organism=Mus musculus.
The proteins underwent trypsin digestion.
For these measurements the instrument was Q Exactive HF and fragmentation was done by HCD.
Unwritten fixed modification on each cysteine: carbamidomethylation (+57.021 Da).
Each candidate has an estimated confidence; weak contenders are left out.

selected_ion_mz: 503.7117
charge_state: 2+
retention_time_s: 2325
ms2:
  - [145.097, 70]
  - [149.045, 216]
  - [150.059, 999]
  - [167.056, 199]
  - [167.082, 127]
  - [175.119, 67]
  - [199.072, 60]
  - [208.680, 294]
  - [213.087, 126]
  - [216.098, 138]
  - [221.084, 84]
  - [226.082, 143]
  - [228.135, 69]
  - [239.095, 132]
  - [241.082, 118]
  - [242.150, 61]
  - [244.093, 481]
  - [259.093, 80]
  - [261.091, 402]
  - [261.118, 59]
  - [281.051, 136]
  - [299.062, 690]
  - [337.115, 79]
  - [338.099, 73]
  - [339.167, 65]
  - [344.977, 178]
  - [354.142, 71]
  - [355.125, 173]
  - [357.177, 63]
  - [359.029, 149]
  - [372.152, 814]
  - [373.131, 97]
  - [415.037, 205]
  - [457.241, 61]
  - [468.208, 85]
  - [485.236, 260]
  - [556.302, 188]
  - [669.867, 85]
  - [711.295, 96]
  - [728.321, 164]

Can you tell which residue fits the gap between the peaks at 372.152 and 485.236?
The gap equals 113.084 and corresponds to leucine or isoleucine (L/I), which has a residue mass of 113.084.

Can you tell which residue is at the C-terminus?
M = methionine.

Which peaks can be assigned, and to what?
150.059 [y1], 244.093 [b2], 372.152 [b3], 485.236 [b4], 728.321 [b6], 261.091 [y2-H2O], 226.082 [b2-H2O], 354.142 [b3-H2O], 355.125 [b3-NH3], 468.208 [b4-NH3], 711.295 [b6-NH3], 216.098 [a2], 457.241 [a4], 228.135 [int. IN], 241.082 [int. EE-H2O], 242.150 [int. QI], 259.093 [int. EE], 339.167 [int. INE-H2O], 357.177 [int. INE]

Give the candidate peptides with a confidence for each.
NEQINEEM - 0.99

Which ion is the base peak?
Assignment for m/z 150.059: y1, i.e. the last residue (M), charge 1+.

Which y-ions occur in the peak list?
y1.

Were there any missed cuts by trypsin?
No.

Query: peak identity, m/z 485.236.
The annotation at m/z 485.236 is b4, which stands for the first 4 residues (NEQI), charge 1+.